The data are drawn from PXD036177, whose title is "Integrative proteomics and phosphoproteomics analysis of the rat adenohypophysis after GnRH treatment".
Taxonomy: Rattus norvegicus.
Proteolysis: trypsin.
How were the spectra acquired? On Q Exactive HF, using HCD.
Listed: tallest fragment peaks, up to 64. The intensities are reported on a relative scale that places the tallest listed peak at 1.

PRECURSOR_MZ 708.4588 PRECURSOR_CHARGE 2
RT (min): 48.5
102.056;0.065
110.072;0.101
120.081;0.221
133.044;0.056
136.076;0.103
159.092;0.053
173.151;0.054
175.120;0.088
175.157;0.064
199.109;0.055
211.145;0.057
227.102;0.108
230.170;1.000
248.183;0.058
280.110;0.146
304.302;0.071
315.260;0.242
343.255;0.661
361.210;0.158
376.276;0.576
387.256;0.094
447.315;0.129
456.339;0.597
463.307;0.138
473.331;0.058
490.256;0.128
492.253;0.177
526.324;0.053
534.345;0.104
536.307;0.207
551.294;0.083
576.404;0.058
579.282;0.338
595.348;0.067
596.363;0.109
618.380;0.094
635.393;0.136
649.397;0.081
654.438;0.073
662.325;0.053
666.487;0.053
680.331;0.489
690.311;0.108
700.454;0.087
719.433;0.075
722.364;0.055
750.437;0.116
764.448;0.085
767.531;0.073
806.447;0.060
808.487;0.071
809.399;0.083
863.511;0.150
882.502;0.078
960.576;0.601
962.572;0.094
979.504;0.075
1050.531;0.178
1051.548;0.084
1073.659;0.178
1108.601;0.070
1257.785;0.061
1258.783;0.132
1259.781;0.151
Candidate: (tmt)-ILPLTIC(cam)K(tmt) - very high, 99%
Mods: a TMT 6/10/11-plex tag on the N-terminus, carbamidomethylation on C7 and a TMT 6/10/11-plex tag on K8
Formula: C60[13C]8H120N12[15N]2O15S
Theoretical neutral mass: 1414.8987 Da
Matched intensity: 44%
Bonds covered: 6 of 7
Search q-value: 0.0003
From protein: Complement component C7 (C7, A0ABK0M8W6)
Location: 718-725
Organism: Rattus norvegicus
Order not fixed by the main ion series: P3-L4
Peak assignments: 230.170 [tag ion], 343.255 [b(1)], 960.576 [y(6)], 456.339 [b(2)], 376.276 [y(1)], 315.260 [a(1)], 536.307 [y(2)], 1073.659 [y(7)], 750.437 [y(4)], 649.397 [y(3)], 767.531 [b(5)], 133.044 [C(cam) immonium]